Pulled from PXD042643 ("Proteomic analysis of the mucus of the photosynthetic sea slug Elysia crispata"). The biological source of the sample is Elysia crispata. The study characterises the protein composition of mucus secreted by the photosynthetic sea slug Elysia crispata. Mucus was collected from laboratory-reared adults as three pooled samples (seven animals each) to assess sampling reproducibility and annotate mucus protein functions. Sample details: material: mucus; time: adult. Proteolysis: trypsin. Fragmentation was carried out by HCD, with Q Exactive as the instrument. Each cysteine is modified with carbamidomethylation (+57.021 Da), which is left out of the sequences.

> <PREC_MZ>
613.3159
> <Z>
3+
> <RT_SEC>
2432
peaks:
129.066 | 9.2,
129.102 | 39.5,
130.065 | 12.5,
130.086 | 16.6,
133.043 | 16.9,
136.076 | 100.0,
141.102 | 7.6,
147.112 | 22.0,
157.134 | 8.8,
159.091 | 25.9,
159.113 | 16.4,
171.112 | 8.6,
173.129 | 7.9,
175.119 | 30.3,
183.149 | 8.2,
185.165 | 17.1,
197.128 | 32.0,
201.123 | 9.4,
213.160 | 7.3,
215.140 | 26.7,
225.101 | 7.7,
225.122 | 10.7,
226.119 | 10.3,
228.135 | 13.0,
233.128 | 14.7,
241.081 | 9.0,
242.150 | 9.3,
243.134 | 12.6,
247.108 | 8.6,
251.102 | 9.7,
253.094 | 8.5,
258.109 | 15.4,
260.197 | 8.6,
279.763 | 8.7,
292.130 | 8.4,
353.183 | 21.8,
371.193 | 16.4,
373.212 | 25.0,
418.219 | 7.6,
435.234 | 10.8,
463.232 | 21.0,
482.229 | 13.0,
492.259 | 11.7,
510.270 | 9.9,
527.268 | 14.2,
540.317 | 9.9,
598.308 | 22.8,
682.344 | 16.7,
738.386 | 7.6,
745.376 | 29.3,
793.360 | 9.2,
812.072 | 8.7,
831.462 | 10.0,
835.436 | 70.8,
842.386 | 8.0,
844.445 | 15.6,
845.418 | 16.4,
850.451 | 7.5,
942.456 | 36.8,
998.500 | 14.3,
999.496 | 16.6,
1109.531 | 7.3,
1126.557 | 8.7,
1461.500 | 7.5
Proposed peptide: ELQELVQYPVEHPEK (very high, 99%)
Modifications: none
Formula: C83H128N20O27
Calculated monoisotopic mass: 1836.9258 Da
Bonds covered: 9 of 14
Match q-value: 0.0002
Species: Elysia crispata
Peak labels:
- 136.08: Y immonium
- 835.44: y7
- 129.10: y1-H2O
- 215.14: a2
- 373.21: y3
- 147.11: y1
- 353.18: b3-H2O
- 463.23: PVEH internal
- 999.50: y8 isotope
- 130.09: y1-NH3
- 371.19: b3
- 998.50: y8
- 482.23: b4-H2O
- 243.13: b2
- 492.26: y4-H2O
- 225.12: b2-H2O
- 510.27: y4
- 1126.56: y9
- 418.22: y7^2
- 738.39: y6
- 1109.53: y9-NH3